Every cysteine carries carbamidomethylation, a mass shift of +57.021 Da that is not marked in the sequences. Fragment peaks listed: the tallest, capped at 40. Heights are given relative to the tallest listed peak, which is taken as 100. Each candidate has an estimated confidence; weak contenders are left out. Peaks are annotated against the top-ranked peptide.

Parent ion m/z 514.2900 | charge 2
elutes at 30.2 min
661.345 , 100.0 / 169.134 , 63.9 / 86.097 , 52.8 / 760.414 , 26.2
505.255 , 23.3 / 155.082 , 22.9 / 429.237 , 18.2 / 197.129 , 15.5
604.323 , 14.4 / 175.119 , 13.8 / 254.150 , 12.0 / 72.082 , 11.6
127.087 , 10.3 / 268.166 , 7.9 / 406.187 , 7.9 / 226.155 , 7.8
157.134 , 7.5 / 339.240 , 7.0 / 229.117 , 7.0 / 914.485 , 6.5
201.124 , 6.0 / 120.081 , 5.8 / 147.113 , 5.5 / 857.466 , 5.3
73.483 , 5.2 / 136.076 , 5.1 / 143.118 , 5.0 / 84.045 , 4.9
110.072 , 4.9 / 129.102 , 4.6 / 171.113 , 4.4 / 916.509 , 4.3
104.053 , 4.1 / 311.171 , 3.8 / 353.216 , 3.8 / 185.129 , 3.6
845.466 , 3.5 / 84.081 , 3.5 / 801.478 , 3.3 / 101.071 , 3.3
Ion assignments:
y1 175.119
y3 406.187
y4 505.255
y5 604.323
y6 661.345
y7 760.414
y8 857.466
y8(2+) 429.237
y9 914.485
b2 171.113
b3 268.166
a2 143.118
internal-GP-28 127.087
internal-GP 155.082
internal-PV-28 169.134
internal-PV 197.129
internal-GPV 254.150
internal-GPVG 311.171
internal-PVGV 353.216
imm V 72.082
imm L/I 86.097
Interpretation: LGPVGVVCAR
Chance of being right: 99%
PTMs: only the fixed ones
Chemical formula: C44H78N14O12S
Intensity explained: 82%
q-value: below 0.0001
Stretches of unproven order: C8-A9

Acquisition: The digest was prepared with trypsin. These are HCD spectra.